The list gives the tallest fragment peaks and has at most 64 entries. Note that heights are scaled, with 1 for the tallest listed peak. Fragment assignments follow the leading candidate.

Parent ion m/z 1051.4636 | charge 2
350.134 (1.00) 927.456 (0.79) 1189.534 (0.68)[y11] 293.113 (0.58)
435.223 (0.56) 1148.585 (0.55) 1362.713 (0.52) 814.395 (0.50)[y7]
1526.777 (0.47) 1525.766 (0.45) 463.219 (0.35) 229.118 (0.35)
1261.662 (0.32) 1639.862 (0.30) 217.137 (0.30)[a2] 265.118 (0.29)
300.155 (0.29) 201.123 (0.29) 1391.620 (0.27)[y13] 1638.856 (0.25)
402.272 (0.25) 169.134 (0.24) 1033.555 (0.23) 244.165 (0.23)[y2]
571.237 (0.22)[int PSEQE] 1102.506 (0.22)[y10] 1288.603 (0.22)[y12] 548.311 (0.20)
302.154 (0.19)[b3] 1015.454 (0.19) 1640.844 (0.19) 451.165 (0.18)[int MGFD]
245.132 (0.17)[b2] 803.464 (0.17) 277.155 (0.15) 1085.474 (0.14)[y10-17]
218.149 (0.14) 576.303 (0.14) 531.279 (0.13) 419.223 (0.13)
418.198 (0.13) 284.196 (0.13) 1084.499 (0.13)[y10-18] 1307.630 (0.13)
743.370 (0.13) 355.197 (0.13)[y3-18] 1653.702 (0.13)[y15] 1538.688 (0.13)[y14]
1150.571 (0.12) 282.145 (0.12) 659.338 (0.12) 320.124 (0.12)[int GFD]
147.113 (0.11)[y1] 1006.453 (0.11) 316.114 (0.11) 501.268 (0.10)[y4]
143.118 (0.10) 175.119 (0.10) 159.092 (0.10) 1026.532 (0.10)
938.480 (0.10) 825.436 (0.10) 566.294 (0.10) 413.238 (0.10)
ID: IMGFDFCVSSSNPSEQEPK (confidence 0.99)
Modified residues: none | Calculated monoisotopic mass: 2100.9132 Da | Share of listed intensity explained: 27% | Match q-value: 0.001 | Residues the ladder does not order: I1-M2, S10-N12, P13-E15, Q16-E17

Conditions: Origin (species): Rattus norvegicus. Conditions of this sample: material: beta cell line (insulinoma cells); extract: anti-FLAG co-immunoprecipitate, on-bead tryptic digest. The digesting enzyme was trypsin. MS instrument: Q Exactive | fragmentation: HCD.